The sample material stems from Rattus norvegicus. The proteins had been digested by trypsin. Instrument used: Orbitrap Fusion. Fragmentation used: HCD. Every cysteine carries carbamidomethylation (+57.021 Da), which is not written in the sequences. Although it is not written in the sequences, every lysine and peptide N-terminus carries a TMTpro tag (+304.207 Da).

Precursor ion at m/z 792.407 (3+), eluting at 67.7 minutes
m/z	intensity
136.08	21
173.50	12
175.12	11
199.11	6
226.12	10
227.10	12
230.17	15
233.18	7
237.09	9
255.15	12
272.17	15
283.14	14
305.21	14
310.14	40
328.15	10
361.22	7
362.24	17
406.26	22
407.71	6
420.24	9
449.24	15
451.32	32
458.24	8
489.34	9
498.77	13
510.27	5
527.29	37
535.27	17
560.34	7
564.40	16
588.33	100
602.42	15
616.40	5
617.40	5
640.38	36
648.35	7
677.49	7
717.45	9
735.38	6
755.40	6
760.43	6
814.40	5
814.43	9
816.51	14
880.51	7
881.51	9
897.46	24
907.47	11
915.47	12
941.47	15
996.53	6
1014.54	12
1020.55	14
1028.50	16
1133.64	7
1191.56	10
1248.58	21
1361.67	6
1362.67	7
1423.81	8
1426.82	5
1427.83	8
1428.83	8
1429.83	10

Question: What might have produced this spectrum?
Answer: GPEPETVIGYSGEDLPSAPR
P(correct): 99%

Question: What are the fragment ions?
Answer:
mz,ion
588.33,b3
310.14,int(PET-H2O)
527.29,y5
640.38,y6
897.46,b6-H2O
136.08,imm Y
1248.58,y12
362.24,b1
1028.50,y10
272.17,y2
941.47,y9
305.21,tag ion
915.47,b6
1014.54,b7
255.15,y2-NH3
227.10,int(PE)
175.12,y1
328.15,int(PET)
1191.56,y11
814.43,b5
560.34,a3
1362.67,y13 M+1
755.40,y7
1361.67,y13
996.53,b7-H2O
199.11,int(PE-CO)
510.27,y5-NH3

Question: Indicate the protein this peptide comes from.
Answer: Neurofascin (Nfasc, P97685), residues 810 to 829.

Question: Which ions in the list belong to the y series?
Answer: y1, y2, y5, y6, y7, y9, y10, y11, y12 and y13.

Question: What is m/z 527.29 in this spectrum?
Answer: The signal at m/z 527.29 corresponds to y5, namely the last 5 residues (PSAPR), charge 1+.

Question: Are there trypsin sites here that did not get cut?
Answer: None.